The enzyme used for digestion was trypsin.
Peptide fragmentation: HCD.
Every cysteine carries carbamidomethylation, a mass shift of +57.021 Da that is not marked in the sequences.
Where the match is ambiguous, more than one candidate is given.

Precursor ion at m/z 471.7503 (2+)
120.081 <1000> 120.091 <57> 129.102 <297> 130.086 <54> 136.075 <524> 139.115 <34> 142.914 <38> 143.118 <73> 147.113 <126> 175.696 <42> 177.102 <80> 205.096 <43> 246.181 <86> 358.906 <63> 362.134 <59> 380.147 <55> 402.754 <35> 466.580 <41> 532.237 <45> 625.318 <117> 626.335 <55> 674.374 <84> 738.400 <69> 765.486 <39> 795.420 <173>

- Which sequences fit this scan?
  1. FGIDTYVK (0.99)

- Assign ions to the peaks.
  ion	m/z
imm(F)	120.08
y1-H2O	129.10
y1-NH3	130.09
imm(Y)	136.08
y1	147.11
a2	177.10
b2	205.10
y2	246.18
int. DTY-H2O	362.13
int. DTY	380.15
y5	625.32
y6	738.40
y7	795.42

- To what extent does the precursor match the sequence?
  Referenced to the computed m/z of 471.7502, the error is +0.2 ppm.

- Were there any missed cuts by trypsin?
  No missed sites.